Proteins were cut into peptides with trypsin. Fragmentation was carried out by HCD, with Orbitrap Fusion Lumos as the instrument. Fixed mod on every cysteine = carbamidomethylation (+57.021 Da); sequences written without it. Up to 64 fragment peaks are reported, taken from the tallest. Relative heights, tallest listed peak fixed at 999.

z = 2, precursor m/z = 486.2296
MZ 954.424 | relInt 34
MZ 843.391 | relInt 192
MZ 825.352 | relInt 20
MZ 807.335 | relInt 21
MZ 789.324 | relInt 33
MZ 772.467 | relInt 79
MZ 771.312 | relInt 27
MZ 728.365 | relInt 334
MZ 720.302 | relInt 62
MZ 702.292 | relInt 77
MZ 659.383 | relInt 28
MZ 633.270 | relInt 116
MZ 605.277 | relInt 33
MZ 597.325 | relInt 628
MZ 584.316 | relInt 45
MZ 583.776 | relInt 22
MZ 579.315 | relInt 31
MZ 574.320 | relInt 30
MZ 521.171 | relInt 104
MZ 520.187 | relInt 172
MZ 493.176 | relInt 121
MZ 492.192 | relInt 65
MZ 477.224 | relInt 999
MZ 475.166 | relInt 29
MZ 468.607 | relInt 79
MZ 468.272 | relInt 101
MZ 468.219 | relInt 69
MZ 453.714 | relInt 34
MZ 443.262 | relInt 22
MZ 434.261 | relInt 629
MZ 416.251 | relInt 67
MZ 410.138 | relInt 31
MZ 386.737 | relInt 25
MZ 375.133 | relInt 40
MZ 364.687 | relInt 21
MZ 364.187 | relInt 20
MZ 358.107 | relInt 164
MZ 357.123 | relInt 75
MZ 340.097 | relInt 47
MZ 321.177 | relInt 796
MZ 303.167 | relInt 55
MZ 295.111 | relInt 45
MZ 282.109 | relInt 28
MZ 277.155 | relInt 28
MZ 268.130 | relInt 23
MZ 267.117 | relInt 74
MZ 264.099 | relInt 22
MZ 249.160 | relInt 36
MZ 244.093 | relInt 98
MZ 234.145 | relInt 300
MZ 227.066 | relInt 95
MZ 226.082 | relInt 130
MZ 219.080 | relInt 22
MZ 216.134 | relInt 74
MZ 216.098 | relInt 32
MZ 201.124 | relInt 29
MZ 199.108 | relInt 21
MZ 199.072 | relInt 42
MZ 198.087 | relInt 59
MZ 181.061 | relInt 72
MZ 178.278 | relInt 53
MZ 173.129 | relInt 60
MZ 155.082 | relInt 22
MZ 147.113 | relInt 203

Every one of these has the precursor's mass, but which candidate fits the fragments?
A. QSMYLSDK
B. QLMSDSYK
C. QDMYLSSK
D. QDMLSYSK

Select C (QDMYLSSK).

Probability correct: 99%
Fragment ions: 147.113 = y1; 173.129 = int. LS-CO; 201.124 = int. LS; 216.098 = a2; 216.134 = y2-H2O; 226.082 = b2-H2O; 227.066 = b2-NH3; 234.145 = y2; 244.093 = b2; 249.160 = int. YL-CO; 267.117 = int. MY-CO; 277.155 = int. YL; 295.111 = int. MY; 303.167 = y3-H2O; 321.177 = y3; 357.123 = b3-H2O; 358.107 = b3-NH3; 364.187 = int. YLS; 364.687 = y6++; 375.133 = b3; 410.138 = int. DMY; 416.251 = y4-H2O; 434.261 = y4; 477.224 = p-H2O++; 520.187 = b4-H2O; 521.171 = b4-NH3; 579.315 = y5-H2O; 597.325 = y5; 633.270 = b5-H2O; 720.302 = b6-H2O; 728.365 = y6; 807.335 = b7-H2O; 825.352 = b7; 843.391 = y7